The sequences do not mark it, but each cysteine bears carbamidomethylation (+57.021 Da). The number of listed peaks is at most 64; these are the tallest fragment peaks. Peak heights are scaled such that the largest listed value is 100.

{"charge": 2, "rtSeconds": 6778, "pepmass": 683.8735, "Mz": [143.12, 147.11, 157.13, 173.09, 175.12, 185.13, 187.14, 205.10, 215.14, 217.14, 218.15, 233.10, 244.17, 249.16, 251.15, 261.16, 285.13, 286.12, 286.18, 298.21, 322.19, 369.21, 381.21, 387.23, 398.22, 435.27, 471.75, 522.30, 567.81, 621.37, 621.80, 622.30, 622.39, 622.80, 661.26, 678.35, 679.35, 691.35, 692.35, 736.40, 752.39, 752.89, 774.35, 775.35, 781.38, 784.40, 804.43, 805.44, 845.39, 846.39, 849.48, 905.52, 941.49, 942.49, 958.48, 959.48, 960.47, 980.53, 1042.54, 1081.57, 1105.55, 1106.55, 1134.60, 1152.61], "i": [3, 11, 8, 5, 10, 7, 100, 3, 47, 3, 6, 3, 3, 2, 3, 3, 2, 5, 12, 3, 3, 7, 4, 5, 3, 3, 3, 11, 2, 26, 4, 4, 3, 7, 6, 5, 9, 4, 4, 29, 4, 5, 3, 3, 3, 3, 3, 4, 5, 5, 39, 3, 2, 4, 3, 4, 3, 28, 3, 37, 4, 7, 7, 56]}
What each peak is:
- y1+, 175.12
- y2+, 322.19
- y3+, 435.27
- y4+, 522.30
- y5+, 621.37
- y6+, 736.40
- y7+, 849.48
- y8+, 980.53
- y9+, 1081.57
- y10+, 1152.61
- b2+, 215.14
- b3+, 286.18
- b4+, 387.23
- y10-H2O+, 1134.60
- y10-H2O++, 567.81
- b4-H2O+, 369.21
- a2+, 187.14
- int. LA-CO, 157.13
- int. AT, 173.09
- int. LA, 185.13
- int. TM-CO, 205.10
- int. TM, 233.10
- int. LF, 261.16
Ranked matches:
1) TLATMLDVSLFR | 99%
Formula: C61H103N15O18S
Cleavages seen: 10 of 11
Protein match: Major facilitator superfamily (MFS) profile domain-containing protein (101738278, A0A8R2AUR7)
Location: 442-453
Species: Bombyx mori
Order not fixed by the main ion series: T1-L2

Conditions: The sample material stems from Bombyx mori. Sample conditions: material: whole animal; time: pupa, day 3 post-pupation; stage: pupa. Proteins were proteolysed with trypsin. Data were collected with HCD fragmentation on Orbitrap Exploris 480.